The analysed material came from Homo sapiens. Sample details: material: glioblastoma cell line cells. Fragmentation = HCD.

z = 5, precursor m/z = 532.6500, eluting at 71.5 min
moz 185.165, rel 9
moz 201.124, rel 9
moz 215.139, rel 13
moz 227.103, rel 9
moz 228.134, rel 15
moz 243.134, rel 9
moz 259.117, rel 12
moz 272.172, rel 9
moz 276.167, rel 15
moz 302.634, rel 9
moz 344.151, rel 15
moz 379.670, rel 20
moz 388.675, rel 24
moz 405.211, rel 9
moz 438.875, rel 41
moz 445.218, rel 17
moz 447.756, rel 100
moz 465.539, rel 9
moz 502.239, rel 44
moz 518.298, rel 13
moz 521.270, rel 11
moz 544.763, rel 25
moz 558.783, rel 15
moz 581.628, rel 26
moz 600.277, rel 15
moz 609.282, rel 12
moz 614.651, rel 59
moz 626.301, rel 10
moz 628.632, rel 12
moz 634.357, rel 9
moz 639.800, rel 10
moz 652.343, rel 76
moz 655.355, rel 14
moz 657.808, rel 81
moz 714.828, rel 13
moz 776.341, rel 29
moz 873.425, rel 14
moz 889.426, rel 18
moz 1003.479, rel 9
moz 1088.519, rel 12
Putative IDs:
- HHNQSTAINLN[+0.9840]NPESQSMHLETR | medium, 75%
- HHNQSTAINLNNPESQSMHLETR picked at isotope +1 | very low, 10%
- HHNQSTAINLNN[+0.9840]PESQSMHLETR | very low, 5%
Taxon: Homo sapiens
Measured neutral mass: 2658.214 Da
Annotated peaks for the first candidate: 276.167: y2, 405.211: y3, 518.298: y4, 655.355: y5, 873.425: y7, 1088.519: y9, 544.763: y9^2, 609.282: y10^2, 657.808: y11^2, 438.875: y11^3, 714.828: y12^2, 628.632: y16^3, 259.117: b4^2, 302.634: b5^2, 776.341: b7, 388.675: b7^2, 889.426: b8, 445.218: b8^2, 1003.479: b9, 502.239: b9^2, 558.783: b10^2, 600.277: y10-H2O^2, 344.151: b6-H2O^2, 379.670: b7-H2O^2, 215.139: internal LE-CO, 227.103: internal PE, 228.134: internal IN, 243.134: internal LE